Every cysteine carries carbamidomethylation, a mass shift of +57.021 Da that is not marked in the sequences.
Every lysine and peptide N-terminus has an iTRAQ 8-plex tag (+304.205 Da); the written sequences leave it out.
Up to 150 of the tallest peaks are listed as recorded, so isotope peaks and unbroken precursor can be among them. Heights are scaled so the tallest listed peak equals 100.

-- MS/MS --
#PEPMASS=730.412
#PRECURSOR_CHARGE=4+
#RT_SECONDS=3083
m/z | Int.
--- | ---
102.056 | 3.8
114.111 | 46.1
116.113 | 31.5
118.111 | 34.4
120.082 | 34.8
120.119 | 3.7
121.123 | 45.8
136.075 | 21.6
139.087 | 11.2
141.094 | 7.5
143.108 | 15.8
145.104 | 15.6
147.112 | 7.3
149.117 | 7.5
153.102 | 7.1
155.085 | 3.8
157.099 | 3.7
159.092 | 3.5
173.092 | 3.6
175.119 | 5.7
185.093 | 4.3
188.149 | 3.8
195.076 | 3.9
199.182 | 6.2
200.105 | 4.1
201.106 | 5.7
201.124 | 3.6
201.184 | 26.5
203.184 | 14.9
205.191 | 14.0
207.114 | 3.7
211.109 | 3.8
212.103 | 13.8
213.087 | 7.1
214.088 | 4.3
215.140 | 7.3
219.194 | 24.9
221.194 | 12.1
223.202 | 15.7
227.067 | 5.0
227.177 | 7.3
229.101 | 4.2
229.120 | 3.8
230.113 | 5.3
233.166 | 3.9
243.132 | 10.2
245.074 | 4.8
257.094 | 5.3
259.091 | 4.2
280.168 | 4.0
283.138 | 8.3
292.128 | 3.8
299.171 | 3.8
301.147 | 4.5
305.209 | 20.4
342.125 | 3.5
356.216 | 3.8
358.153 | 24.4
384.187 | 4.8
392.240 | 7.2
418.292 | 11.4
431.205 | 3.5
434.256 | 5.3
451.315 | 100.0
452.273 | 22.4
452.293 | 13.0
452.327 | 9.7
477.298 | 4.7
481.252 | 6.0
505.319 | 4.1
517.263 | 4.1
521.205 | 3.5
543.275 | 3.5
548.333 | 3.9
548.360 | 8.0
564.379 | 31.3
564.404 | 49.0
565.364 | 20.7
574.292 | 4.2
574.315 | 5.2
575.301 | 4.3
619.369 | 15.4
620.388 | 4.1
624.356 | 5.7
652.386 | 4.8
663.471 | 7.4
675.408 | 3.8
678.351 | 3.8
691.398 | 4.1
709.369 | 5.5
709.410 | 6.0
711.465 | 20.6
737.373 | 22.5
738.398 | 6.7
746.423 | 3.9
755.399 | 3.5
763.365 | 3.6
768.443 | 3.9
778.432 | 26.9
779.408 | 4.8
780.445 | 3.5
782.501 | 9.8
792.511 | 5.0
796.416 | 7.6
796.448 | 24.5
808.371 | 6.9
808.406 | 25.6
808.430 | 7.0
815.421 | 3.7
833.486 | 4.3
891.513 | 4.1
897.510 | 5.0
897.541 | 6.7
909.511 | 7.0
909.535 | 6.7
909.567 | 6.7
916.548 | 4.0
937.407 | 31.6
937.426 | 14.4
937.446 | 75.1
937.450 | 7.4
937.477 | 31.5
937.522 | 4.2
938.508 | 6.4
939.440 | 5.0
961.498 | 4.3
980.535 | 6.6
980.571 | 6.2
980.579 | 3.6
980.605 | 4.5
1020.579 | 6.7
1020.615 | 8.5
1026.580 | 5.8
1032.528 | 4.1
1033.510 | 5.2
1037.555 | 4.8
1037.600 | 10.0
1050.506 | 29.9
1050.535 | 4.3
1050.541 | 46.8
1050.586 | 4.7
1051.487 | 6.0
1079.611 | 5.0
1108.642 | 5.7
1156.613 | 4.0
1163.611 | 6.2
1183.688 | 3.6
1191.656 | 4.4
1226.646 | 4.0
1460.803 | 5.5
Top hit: FISGSLAGATAQTIIYPMEVIK
Estimated confidence: 0.99
Other candidates: n/a
PTMs: only the fixed ones
Matched intensity: 33%
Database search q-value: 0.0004
Neutral mass: 2917.619 Da
Order not fixed by the main ion series: T10-I15, P17-M18
Peak identities: 102.06 imm E, 114.11 reporter, 116.11 reporter, 118.11 reporter, 120.12 reporter, 121.12 reporter, 136.08 imm Y, 212.10 internal GAT-H2O, 230.11 internal GAT, 451.32 y1, 452.27 b1, 521.21 internal YPME, 564.40 y2, 565.36 b2, 652.39 b3, 663.47 y3, 691.40 b4-H2O, 709.41 b4, 778.43 b5-H2O, 792.51 y4, 796.45 b5, 891.51 b6-H2O, 897.51 y13-NH3^2, 909.54 b6, 980.57 b7, 1020.62 y6, 1037.60 b8, 1108.64 b9, 1183.69 y7, 1191.66 b10-H2O

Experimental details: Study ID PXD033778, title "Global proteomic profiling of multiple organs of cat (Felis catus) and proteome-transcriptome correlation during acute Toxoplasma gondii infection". Species: Felis catus. Protease for the digest: trypsin. The mass spectrometer used for acquisition was TripleTOF 5600.